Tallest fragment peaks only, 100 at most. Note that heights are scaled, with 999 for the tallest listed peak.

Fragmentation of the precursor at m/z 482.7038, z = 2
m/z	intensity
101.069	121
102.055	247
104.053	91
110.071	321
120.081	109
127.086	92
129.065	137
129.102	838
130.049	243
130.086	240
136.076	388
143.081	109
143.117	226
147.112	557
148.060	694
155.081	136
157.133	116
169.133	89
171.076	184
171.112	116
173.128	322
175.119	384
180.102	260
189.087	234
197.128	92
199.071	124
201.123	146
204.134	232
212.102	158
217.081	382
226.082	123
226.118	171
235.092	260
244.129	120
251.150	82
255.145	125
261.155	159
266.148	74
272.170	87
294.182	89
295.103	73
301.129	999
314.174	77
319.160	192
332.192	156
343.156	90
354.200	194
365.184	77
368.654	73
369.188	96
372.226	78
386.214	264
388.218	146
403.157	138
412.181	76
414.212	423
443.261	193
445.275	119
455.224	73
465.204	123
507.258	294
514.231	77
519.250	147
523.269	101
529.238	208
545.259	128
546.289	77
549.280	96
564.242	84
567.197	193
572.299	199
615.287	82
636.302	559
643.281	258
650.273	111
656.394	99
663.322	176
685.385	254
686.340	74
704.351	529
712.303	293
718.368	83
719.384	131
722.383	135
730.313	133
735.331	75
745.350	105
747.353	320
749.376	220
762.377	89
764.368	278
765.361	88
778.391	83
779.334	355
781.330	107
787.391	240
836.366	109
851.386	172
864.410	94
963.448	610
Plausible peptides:
1. YHIDNSSE (99%)
PTMs: none
Chemical formula: C40H57N11O17
Precursor mass error: -0.4 ppm
Explained intensity: 26%
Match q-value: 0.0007
From protein: Uncharacterized protein (g.24719, A0A1B6F3W6)
Residues: 253-260
Residues whose order the peaks leave open: Y1-H2
Fragment annotation: 148.060 y1+ +E; 235.092 y2+ +S; 301.129 b2+ +YH; 414.212 b3+ +I; 529.238 b4+ +D; 643.281 b5+ +N; 730.313 b6+ +S; 130.049 y1-H2O+; 217.081 y2-H2O+; 712.303 b6-H2O+; 386.214 a3+; 615.287 a5+; 102.055 immonium E; 110.071 immonium H; 136.076 immonium Y

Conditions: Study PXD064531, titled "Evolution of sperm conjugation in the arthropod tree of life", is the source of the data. Experimental condition: organism: Cuerna striata; material: spermatostyles (pooled from several males); extract: SDS-PAGE gel slice, in-gel tryptic digest; fraction: gel slice 4. The digestion used trypsin. What were the spectra measured on? Orbitrap Fusion Lumos.